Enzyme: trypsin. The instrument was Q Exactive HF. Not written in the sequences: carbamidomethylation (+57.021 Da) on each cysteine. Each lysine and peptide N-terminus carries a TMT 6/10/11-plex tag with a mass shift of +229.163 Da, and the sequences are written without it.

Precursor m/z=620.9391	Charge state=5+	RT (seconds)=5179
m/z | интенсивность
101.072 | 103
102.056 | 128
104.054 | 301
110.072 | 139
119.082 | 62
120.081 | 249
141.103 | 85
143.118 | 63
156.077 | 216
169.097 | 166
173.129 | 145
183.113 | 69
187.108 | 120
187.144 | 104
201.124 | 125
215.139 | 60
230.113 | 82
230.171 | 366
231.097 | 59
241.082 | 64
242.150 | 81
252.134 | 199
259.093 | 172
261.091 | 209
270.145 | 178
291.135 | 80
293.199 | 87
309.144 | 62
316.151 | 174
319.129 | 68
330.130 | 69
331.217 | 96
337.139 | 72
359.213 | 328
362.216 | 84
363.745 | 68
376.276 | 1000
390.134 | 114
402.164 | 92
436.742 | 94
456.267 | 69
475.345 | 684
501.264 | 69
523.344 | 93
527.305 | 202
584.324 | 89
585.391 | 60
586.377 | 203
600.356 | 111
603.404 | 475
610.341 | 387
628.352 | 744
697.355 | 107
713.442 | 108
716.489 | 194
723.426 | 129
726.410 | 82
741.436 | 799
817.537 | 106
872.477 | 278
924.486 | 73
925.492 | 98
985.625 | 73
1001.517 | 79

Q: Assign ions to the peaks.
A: immonium Q (101.072), immonium E (102.056), immonium M (104.054), internal PA-CO (141.103), internal PA (169.097), internal SI-CO (173.129), internal SI-H2O (183.113), internal VS (187.108), internal TI-CO (187.144), internal SI (201.124), internal TI (215.139), internal TQ (230.113), cleaved tag (230.171), internal EE-CO (231.097), internal EE-H2O (241.082), internal LQ (242.150), internal PAT-H2O (252.134), internal EE (259.093), internal ME (261.091), internal PAT (270.145), internal SID (316.151), internal EEA (330.130), a1 (331.217), b1 (359.213), y1 (376.276), internal MEE (390.134), internal TQGD (402.164), b2 (456.267), y2 (475.345), b3 (527.305), y3-H2O (585.391), y3-NH3 (586.377), a4 (600.356), y3 (603.404), b4-H2O (610.341), b4 (628.352), a5 (713.442), y4 (716.489), b5-H2O (723.426), b5 (741.436), y5 (817.537), b6 (872.477), y7 (985.625), b7 (1001.517)

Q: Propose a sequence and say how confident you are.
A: EPATIMEEAVSIDVTQGDPATLQVK (0.99)